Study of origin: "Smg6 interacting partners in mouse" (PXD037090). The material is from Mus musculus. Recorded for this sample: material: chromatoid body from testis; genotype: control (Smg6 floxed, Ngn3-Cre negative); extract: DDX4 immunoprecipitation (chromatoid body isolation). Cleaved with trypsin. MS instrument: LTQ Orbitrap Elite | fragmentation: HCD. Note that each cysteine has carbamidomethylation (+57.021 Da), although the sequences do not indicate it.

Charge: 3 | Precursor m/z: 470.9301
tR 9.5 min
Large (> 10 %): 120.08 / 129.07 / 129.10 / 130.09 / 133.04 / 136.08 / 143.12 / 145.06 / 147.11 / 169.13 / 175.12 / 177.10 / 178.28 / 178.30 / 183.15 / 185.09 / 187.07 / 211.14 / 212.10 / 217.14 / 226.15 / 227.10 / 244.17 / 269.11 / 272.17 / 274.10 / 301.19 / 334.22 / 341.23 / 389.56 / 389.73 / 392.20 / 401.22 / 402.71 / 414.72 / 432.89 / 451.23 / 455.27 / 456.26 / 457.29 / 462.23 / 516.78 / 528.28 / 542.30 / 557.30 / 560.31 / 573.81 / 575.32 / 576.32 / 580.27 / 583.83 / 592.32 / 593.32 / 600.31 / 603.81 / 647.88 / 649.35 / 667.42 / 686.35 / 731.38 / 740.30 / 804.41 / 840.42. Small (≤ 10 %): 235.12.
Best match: IMHQTVKELSPK
Match confidence: 90%
Elemental formula: C62H107N17O18S
Monoisotopic mass: 1409.7701 Da
Precursor mass error: -1.1 ppm
Matched intensity: 20%
Source protein: Hexokinase-1 (Hk1, P17710)
Location: 930-941
Order not shown by the fragments: H3-S10
Labelled peaks: y1-H2O at 129.10, y1-NH3 at 130.09, y1 at 147.11, a2 at 217.14, y2-H2O at 226.15, y2 at 244.17, y10+++ at 389.56, y10-NH3++ at 575.32, y10++ at 583.83, y11++ at 649.35